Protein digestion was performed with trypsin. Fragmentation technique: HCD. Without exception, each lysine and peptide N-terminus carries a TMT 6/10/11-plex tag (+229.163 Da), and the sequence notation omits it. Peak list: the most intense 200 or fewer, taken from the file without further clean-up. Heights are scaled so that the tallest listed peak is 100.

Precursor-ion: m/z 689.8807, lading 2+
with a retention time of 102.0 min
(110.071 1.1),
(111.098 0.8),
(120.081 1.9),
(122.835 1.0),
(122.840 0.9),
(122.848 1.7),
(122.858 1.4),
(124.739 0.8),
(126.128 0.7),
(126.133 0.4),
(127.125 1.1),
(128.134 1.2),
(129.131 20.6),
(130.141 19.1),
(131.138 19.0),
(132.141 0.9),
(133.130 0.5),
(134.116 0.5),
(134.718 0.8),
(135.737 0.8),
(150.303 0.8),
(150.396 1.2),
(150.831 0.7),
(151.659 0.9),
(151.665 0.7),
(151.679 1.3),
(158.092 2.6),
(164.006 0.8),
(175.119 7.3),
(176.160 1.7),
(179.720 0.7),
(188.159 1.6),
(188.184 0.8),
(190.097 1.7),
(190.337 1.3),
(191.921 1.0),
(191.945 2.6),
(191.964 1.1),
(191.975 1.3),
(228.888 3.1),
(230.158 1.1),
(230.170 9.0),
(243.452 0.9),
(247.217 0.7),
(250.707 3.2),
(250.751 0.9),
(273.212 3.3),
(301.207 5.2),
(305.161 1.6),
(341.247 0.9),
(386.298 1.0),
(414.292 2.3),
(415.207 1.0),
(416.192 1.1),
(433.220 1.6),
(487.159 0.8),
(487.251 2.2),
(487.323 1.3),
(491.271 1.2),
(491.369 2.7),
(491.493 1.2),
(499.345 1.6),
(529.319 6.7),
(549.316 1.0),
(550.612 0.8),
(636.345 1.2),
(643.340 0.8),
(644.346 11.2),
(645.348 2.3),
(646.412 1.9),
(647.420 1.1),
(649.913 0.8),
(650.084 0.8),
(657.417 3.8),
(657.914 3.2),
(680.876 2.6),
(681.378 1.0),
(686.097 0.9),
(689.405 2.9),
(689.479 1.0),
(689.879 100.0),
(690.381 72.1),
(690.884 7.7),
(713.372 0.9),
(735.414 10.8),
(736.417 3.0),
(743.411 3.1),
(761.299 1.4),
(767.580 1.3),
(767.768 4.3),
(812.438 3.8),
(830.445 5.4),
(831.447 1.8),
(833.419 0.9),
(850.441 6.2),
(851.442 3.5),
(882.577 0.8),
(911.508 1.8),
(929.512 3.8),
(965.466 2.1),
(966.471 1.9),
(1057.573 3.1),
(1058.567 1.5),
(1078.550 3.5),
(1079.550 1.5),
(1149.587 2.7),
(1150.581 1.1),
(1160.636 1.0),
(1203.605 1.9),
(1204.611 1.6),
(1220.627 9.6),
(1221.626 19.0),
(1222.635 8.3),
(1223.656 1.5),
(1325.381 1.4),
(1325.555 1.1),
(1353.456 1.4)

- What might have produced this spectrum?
  ALDDVSVQFR
Match confidence: firm, 99%
Alternatives: -

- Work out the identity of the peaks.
  175.119 = y1 +R | 549.316 = y4 +VQF | 636.345 = y5 +S | 735.414 = y6 +V | 850.441 = y7 +D | 965.466 = y8 +D | 1078.550 = y9 +L | 301.207 = b1 +A | 414.292 = b2 +L | 529.319 = b3 +D | 644.346 = b4 +D | 743.411 = b5 +V | 830.445 = b6 +S | 929.512 = b7 +V | 1057.573 = b8 +Q | 158.092 = y1-NH3 | 305.161 = y2-NH3 | 433.220 = y3-NH3 | 833.419 = y7-NH3 | 812.438 = b6-H2O | 911.508 = b7-H2O | 273.212 = a1 | 386.298 = a2 | 680.876 = precursor-H2O^2 | 689.879 = precursor^2 | 120.081 = imm F | 230.170 = intact tag | 126.128 = reporter | 126.133 = reporter | 127.125 = reporter | 128.134 = reporter | 129.131 = reporter | 130.141 = reporter | 131.138 = reporter | 132.141 = reporter 13C | 645.348 = b4 13C | 681.378 = precursor-H2O^2 13C | 690.381 = precursor^2 13C | 690.884 = precursor^2 13C2 | 736.417 = y6 13C | 831.447 = b6 13C | 851.442 = y7 13C | 966.471 = y8 13C | 1058.567 = b8 13C | 1079.550 = y9 13C

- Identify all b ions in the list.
  b1, b2, b3, b4, b5, b6, b7 and b8.

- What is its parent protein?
  Sulfate ABC transporter ATP-binding protein (CYJ91_00095, A0AAP8LWG0), residues 20 to 29 (shared; other genes: 3).

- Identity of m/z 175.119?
  The ion y1 gives the peak at m/z 175.119; it corresponds to the last residue (R), charge 1+.

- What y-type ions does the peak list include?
  y1, y4, y5, y6, y7, y8 and y9.